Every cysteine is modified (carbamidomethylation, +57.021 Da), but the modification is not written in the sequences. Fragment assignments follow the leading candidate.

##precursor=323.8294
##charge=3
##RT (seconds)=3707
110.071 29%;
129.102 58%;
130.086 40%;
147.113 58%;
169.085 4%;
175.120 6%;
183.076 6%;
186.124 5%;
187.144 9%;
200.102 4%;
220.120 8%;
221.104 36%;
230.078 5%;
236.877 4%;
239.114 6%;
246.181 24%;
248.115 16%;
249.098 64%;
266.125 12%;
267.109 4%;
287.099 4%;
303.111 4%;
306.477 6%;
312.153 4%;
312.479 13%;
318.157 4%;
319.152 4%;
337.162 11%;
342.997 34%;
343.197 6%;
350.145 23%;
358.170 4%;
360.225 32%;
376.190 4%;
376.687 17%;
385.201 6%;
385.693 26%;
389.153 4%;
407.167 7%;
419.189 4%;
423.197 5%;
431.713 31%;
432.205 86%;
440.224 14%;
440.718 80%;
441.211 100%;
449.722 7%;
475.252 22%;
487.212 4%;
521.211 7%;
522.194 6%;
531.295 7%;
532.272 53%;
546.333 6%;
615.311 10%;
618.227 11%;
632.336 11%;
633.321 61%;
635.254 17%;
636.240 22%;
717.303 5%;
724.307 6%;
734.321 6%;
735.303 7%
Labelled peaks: {"147.113": "y1", "246.181": "y2", "360.225": "y3", "475.252": "y4", "532.272": "y5", "633.321": "y6", "385.693": "y7^2+", "449.722": "y8^2+", "200.102": "b2", "337.162": "b3", "169.085": "b3^2+", "724.307": "b7", "129.102": "y1-H2O", "130.086": "y1-NH3", "343.197": "y3-NH3", "615.311": "y6-H2O", "376.687": "y7-H2O^2+", "440.718": "y8-H2O^2+", "441.211": "y8-NH3^2+", "183.076": "b2-NH3", "319.152": "b3-H2O", "239.114": "b5-H2O^2+", "318.157": "precursor-NH3^3+", "230.078": "int(N[+0.9840]N)", "266.125": "int(QH)", "287.099": "int(GN[+0.9840]N)", "110.071": "Imm-H"}
Hits:
#1 AQHTGN[+0.9840]NVK - secure
Molecular formula: C39H64N14O15
Theoretical neutral mass: 968.4676 Da
Precursor mass error: -1.2 ppm
Matched intensity: 57%
Bond coverage: 8 of 8
Neutral mass: 968.466 Da
Order not shown by the fragments: none

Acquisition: The biological source of the sample is Homo sapiens. Protease for the digest: trypsin. These are HCD spectra.